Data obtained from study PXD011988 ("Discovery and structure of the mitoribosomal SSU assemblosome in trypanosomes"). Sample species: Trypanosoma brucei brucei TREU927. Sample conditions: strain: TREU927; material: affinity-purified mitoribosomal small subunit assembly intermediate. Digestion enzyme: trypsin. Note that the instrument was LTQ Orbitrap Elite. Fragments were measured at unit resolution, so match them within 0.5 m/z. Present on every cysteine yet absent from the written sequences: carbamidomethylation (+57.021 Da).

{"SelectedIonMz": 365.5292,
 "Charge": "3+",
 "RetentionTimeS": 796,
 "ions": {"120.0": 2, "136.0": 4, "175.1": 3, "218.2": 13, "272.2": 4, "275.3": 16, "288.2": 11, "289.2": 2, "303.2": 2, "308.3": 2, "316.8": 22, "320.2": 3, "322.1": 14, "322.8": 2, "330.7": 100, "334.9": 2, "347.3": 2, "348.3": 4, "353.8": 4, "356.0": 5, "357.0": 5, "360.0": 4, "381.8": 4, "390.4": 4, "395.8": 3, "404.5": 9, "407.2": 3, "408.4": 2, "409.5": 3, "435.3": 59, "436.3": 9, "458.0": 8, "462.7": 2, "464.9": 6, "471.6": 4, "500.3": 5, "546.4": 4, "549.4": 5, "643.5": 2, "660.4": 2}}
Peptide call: YRDPQFIR (secure)
Modified residues: none
Precursor error: -1.0 ppm
Intensity explained: 56%
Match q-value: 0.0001
Source protein: 50S ribosomal protein L13, putative (Tb04.5E12.380, Q580D5)
Residues: 186-193
Taxon: Trypanosoma brucei
Neutral mass: 1093.566 Da
Residues the ladder does not order: Y1-R2, D3-F6
Labelled peaks: 175.1 y(1); 218.2 b(3)++ or y(3)++; 288.2 y(2); 320.2 b(2); 330.7 y(5)++ or b(5)++; 404.5 b(6)++; 407.2 a(3); 435.3 y(3) or b(3)